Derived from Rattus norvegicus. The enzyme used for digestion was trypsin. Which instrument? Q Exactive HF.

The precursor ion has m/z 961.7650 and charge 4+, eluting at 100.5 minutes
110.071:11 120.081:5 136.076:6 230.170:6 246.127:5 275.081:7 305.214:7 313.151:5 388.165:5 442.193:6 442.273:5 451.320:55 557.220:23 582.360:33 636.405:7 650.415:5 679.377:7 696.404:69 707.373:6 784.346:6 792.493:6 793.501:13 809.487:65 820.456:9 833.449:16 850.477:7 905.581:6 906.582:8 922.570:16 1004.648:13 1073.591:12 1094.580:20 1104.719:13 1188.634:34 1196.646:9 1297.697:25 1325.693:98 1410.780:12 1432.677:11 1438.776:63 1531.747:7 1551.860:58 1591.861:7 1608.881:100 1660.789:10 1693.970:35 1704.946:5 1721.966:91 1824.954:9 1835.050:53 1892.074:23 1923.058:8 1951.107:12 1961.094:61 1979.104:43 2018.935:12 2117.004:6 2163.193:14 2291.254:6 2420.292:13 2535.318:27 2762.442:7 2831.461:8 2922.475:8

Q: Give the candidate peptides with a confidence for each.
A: [TMTpro]-HYLDQLNHILGILGSPSQEDLNC[Carbamidomethyl]IINMK[TMTpro]
Confidence in the match: firm, 99%

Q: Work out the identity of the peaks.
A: imm(H) at 110.071, imm(Y) at 136.076, internal-NC[Carbamidomethyl] at 275.081, whole tag at 305.214, internal-PSQ at 313.151, internal-LNC[Carbamidomethyl] at 388.165, internal-PSQE at 442.193, b1 at 442.273, y1 at 451.320, internal-PSQED at 557.220, y2 at 582.360, y3-17 at 679.377, y3 at 696.404, y4 at 809.487, b4 at 833.449, y5 at 922.570, b17-17^2+ at 1073.591, b7 at 1188.634, y7 at 1196.646, a8 at 1297.697, b8 at 1325.693, a9 at 1410.780, b9 at 1438.776, b10 at 1551.860, b11-17 at 1591.861, b11 at 1608.881, a12 at 1693.970, b12-17 at 1704.946, b12 at 1721.966, b13 at 1835.050, b14 at 1892.074, a15 at 1951.107, b15-18 at 1961.094, b15 at 1979.104, b17 at 2163.193, b18 at 2291.254, b19 at 2420.292, b20 at 2535.318, b22 at 2762.442, b23 at 2922.475

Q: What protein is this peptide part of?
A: Mitogen-activated protein kinase 3 (Mapk3, P21708), residues 250 to 277.

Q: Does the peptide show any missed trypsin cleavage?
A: Zero missed sites.